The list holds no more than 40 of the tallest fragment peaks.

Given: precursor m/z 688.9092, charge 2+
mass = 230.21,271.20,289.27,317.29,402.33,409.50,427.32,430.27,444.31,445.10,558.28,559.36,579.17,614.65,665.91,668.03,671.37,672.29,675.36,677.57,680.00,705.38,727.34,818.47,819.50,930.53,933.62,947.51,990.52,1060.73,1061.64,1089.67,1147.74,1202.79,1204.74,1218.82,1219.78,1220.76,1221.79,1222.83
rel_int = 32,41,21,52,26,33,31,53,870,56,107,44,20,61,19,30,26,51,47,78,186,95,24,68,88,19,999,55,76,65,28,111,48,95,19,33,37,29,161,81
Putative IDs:
* [+229.1629]-SLQFLDGVLR (99%)
PTMs: a TMT 6/10/11-plex tag on the N-terminus
Chemical formula: C60[13C]4H106N15[15N]O17
Theoretical neutral mass: 1375.8026 Da
Intensity explained: 78%
Cleavages seen: 9 of 9
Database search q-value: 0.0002
Observed mass: 1375.804 Da
Assigned peaks: 444.31 -> y4, 672.29 -> y6, 819.50 -> y7, 947.51 -> y8, 1060.73 -> y9, 317.29 -> b1, 430.27 -> b2, 558.28 -> b3, 705.38 -> b4, 818.47 -> b5, 933.62 -> b6, 990.52 -> b7, 1089.67 -> b8, 1202.79 -> b9, 427.32 -> y4-NH3, 930.53 -> y8-NH3, 289.27 -> a1, 402.33 -> a2, 677.57 -> a4, 680.00 -> precursor-H2O²⁺

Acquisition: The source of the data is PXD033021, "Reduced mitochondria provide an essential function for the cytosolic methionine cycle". The sample material stems from Paratrimastix pyriformis. Experimental condition: material: cells; tmt channels: differential centrifugation subcellular fractions (LOPIT). Digest: trypsin. Mass spectrometer: Orbitrap Fusion. Fragmentation method: CID. The fragment scans are low resolution (about ±0.5 m/z).